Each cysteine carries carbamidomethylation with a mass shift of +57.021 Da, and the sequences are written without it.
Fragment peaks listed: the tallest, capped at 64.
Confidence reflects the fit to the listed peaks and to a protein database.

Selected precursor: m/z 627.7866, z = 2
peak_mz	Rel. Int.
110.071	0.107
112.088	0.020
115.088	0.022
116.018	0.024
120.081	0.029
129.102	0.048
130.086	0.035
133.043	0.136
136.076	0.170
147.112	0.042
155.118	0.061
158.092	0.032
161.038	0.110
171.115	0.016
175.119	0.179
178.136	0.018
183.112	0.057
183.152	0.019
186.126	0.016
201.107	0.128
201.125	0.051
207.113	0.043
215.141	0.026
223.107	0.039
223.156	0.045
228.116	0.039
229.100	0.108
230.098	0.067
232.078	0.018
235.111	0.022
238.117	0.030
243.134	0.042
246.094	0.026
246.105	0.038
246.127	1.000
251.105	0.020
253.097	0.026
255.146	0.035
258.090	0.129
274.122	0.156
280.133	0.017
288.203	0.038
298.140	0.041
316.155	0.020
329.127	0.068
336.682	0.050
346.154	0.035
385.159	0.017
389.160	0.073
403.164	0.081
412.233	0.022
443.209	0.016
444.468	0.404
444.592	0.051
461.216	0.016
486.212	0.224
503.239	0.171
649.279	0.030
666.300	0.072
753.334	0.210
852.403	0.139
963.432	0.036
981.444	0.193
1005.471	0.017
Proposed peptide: CIEVSYPCAR
Confidence: 0.99
Modifications: only the fixed ones | Chemical formula: C52H83N15O17S2 | Calculated monoisotopic mass: 1253.5533 Da | Matched intensity: 62% | Backbone bonds with an ion: 6 of 9 | Source protein: Uncharacterized protein (CSKR_112938, A0A8T1MI85) | Residues: 58-67 | Taxon: Clonorchis sinensis
Peak identities: 112.088 = imm(R-NH3) | 133.043 = a1 | 136.076 = imm(Y) | 158.092 = y1-NH3 | 175.119 = y1 | 215.141 = int IE-CO | 223.107 = int SY-CO | 243.134 = int IE | 246.127 = a2 | 251.105 = int SY | 258.090 = int PC | 274.122 = b2 | 329.127 = int PCA | 389.160 = y3-NH3 | 403.164 = b3 | 486.212 = y4-NH3 | 503.239 = y4 | 649.279 = y5-NH3 | 666.300 = y5 | 753.334 = y6 | 852.403 = y7 | 963.432 = y8-H2O | 981.444 = y8

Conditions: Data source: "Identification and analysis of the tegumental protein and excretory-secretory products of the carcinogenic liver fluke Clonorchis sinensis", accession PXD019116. The study covers Rattus norvegicus and Clonorchis sinensis. Conditions of this sample: time: adult stage. Proteins were digested with trypsin. The mass spectrometer was LTQ Orbitrap Elite.